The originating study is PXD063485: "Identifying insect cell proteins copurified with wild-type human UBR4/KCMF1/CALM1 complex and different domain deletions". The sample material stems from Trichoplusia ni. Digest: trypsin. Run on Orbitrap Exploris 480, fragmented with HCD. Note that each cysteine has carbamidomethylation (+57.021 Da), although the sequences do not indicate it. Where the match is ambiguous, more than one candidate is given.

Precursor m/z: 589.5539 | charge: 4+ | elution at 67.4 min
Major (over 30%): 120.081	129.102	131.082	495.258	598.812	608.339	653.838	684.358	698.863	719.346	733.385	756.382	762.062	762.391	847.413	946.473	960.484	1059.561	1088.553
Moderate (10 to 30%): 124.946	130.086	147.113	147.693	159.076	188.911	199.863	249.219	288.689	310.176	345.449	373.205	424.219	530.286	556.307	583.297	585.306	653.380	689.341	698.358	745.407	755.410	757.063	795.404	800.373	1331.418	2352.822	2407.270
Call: ASFARADQLAQHLNSHLANYK, probability 0.99
Elemental formula: C103H159N33O31 | Calculated monoisotopic mass: 2354.1880 Da | Matched intensity: 64% | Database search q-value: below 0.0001 | Protein: Zinc finger protein 37-like isoform X1 (LOC113508895, A0A7E5X561)
Peak annotations: 120.081: imm F | 129.102: y1-H2O | 130.086: y1-NH3 | 131.082: a2 | 147.113: y1 | 159.076: b2 | 310.176: y2 | 373.205: y6^2+ | 424.219: y3 | 495.258: y4 | 530.286: y9^2+ | 583.297: b16^3+ | 585.306: p-NH3^4+ | 598.812: y10^2+ | 608.339: y5 | 653.838: y11-H2O^2+ | 698.358: y12^2+ | 698.863: y12^2+ 13C | 719.346: b7 | 745.407: y6 | 762.062: y20^3+ | 762.391: b14^2+ | 847.413: b8 | 946.473: y8 | 960.484: b9 | 1059.561: y9